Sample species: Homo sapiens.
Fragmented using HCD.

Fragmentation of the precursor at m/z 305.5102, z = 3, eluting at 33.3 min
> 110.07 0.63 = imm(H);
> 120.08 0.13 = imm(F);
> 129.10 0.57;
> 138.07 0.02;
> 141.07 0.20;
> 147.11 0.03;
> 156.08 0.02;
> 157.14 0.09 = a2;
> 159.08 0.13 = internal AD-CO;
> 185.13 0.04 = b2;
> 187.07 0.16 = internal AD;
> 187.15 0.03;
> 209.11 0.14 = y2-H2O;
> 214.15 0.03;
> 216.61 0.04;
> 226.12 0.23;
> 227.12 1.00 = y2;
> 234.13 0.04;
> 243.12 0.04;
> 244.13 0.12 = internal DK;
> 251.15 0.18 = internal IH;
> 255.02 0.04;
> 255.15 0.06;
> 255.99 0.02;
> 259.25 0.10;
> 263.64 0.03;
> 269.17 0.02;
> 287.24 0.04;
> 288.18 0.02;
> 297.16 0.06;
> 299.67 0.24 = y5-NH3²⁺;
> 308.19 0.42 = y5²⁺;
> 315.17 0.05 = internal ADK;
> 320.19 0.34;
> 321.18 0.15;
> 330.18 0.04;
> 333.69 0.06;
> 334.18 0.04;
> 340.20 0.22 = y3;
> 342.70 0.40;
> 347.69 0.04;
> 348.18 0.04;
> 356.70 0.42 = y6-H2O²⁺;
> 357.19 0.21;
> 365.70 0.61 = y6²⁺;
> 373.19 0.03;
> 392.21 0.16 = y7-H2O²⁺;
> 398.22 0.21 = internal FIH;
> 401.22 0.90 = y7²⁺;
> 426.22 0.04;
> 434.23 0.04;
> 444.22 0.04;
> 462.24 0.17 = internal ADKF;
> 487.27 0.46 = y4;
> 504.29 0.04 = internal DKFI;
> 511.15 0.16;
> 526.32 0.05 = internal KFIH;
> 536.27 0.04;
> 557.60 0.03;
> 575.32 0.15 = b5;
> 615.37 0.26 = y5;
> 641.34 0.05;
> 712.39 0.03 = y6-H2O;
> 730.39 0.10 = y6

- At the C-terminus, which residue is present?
  The residue is alanine (A).

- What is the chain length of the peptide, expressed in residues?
  It has 8 residues.

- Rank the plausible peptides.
  LADKFIHA
ID confidence: 99%

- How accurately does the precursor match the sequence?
  The theoretical value, m/z 305.5080, yields a relative error of +7.2 ppm.